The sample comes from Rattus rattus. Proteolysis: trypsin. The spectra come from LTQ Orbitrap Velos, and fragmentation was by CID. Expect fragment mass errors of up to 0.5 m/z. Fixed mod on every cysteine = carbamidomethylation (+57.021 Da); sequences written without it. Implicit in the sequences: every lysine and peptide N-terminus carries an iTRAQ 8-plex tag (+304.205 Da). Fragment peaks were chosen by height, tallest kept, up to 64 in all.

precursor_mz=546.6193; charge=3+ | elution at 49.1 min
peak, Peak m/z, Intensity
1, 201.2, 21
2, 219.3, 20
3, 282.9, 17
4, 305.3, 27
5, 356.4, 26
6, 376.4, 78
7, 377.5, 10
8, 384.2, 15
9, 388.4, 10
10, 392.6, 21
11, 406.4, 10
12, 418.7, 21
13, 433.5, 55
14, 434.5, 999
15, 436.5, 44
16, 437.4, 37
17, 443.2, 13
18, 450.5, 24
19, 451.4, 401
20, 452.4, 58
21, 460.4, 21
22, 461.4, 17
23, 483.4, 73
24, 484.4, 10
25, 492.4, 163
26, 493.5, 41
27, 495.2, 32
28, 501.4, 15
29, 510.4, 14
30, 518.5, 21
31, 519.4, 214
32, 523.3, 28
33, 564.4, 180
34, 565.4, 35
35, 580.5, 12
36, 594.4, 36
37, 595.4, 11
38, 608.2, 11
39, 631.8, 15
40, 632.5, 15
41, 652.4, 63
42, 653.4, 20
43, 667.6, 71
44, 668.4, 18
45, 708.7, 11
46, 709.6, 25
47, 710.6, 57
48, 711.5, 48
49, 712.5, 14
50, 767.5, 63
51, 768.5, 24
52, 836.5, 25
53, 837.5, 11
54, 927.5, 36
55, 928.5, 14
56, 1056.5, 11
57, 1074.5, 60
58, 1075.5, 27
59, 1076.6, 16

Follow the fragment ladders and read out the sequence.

The precursor ion (m/z 546.6193, charge 3+) has a neutral mass of 1636.836 Da.

We read the b series from the N-terminus, starting from a proton (1.007):
b1 376.4: +375.4 = A with the terminal +304.21
b2 523.3: +146.9 = F
b3 652.4: +129.1 = E
b4 767.5: +115.1 = D
b5 927.5: +160.0 = C(+57.02)
b6 1074.5: +147.0 = tentatively F, or M(+15.99)
MH+ less water exceeds the last b ion by 545.3, corresponding to a gap that may be K(+304.21) + L/I (this step gives no order)

The steps fix AFEDC[147.0 Da][545.3 Da], where a mass stands for residues that they leave open.

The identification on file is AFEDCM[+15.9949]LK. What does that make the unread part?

147.0 Da is M[+15.9949], whose residues add up to 147.035.
545.3 Da is LK[+304.2054], whose residues add up to 545.384.
Its calculated mass is 1636.841 Da, and the precursor gives 1636.836.

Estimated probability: 0.99
Assigned peaks: 451.4: y1 +K; 564.4: y2 +L; 356.4: y3++ +M[+15.9949]; 436.5: y4++ +C; 376.4: b1 +A; 523.3: b2 +F; 652.4: b3 +E; 767.5: b4 +D; 927.5: b5 +C; 1074.5: b6 +M[+15.9949]; 594.4: b7++ +L; 377.5: b1 13C; 452.4: y1 13C; 565.4: y2 13C; 653.4: b3 13C; 768.5: b4 13C; 928.5: b5 13C; 1075.5: b6 13C